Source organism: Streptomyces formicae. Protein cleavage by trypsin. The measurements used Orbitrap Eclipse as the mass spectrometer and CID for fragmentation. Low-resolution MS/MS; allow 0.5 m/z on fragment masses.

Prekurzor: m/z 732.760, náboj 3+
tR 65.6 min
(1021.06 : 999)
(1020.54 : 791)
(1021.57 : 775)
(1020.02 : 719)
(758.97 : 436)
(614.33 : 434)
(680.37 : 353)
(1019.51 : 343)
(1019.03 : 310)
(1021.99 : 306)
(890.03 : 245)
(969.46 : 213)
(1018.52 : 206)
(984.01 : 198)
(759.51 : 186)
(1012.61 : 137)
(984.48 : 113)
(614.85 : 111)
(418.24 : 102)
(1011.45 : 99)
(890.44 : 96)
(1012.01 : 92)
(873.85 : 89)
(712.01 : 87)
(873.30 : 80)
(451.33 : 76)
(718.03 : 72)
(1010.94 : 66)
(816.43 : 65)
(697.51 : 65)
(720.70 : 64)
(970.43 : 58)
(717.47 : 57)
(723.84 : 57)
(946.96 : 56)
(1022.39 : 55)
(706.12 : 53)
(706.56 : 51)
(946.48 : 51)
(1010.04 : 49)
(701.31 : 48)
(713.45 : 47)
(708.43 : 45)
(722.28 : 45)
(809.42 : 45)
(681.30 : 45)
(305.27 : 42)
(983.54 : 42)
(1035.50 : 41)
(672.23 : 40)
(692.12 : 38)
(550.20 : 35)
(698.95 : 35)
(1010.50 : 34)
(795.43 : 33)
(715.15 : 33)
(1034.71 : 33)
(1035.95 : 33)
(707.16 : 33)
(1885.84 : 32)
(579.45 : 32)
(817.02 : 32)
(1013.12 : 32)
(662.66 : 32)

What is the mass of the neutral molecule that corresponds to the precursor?
The expression (m/z − 1.00728) × 3 evaluates to 2195.258 Da.

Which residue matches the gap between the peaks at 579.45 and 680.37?
The distance between the peaks is 100.92, which fits the residue mass of threonine (T), 101.05.

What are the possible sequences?
[TMTpro]-LFSTTDK[TMTpro]DTQK[TMTpro]
Certainty: confident

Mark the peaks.
mz,ion
451.33,y1
579.45,y2
680.37,y3
795.43,y4
614.33,y5^2
672.23,y6^2
722.28,y7^2
816.43,y9^2
890.03,y10^2
418.24,b1
969.46,b6
701.31,b7^2
758.97,b8^2
809.42,b9^2
873.85,b10^2
713.45,y7-H2O^2
681.30,y3 iso1
970.43,b6 iso1